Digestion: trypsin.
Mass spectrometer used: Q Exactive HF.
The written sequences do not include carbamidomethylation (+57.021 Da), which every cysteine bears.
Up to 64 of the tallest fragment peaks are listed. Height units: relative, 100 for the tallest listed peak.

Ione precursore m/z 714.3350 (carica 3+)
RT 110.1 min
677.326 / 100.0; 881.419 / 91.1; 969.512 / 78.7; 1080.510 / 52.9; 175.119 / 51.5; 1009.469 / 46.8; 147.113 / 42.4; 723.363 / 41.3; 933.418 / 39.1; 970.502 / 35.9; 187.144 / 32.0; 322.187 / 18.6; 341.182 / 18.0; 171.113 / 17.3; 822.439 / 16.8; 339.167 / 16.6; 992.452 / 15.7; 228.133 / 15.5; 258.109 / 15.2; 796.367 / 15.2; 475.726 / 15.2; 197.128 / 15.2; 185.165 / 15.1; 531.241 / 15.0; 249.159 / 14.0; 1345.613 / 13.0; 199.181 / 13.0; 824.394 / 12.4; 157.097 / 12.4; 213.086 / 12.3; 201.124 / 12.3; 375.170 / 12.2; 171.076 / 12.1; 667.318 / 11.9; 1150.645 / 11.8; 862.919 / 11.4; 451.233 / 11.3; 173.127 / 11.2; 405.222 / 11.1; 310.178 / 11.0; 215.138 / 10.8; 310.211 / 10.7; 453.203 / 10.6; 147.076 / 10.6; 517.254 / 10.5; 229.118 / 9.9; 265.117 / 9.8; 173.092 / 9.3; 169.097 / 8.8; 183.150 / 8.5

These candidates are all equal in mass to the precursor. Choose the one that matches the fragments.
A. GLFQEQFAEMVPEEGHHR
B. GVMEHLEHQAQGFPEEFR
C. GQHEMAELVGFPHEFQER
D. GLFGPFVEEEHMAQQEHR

Candidate B: GVMEHLEHQAQGFPEEFR.

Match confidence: confident, 99%
Peaks accounted for: 157.097: b2, 175.119: y1, 322.187: y2, 339.167: y5 2+, 451.233: y3, 517.254: int HLEH, 531.241: b9 2+, 667.318: b6, 677.326: y5, 796.367: b7, 824.394: y6, 862.919: y14 2+, 881.419: y7, 933.418: b8, 992.452: y8-NH3, 1009.469: y8, 1080.510: y9, 1345.613: y11